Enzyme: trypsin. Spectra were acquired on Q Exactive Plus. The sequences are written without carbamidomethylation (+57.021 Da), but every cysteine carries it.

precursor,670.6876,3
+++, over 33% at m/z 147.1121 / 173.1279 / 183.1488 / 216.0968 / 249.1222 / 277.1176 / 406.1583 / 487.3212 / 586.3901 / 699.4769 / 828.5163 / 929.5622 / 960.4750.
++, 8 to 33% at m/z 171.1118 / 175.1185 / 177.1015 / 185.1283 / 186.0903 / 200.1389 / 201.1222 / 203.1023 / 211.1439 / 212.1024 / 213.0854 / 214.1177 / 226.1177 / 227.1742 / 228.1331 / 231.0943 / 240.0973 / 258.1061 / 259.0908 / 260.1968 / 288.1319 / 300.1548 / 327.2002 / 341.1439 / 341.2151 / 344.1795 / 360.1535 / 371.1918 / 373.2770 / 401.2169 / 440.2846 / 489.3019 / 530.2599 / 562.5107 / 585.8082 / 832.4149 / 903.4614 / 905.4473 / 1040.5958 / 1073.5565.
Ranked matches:
1. FEELGFTEQTELVNLIK [almost certain, 99%]
Mods: none
Chemical formula: C92H144N20O30
Calculated monoisotopic mass: 2009.0357 Da
Mass error: +2.6 ppm
Explained intensity: 63%
Backbone bonds with an ion: 10 of 16
Protein's organism: Plasmodium berghei
Residues whose order the peaks leave open: F1-E2, L4-Q9
Interpreted peaks: 147.1121 (y1), 260.1968 (y2), 373.2770 (y3), 487.3212 (y4), 586.3901 (y5), 699.4769 (y6), 828.5163 (y7), 929.5622 (y8), 277.1176 (b2), 406.1583 (b3), 1040.5958 (y9-NH3), 249.1222 (a2), 171.1118 (int LG), 200.1389 (int NL-CO), 203.1023 (int TE-CO), 213.0854 (int TE-H2O), 214.1177 (int VN), 227.1742 (int LI), 228.1331 (int NL), 231.0943 (int TE), 240.0973 (int EQ-H2O), 258.1061 (int EQ), 259.0908 (int EE), 300.1548 (int ELG), 327.2002 (int LVN), 341.2151 (int NLI), 344.1795 (int TEL), 440.2846 (int LVNL)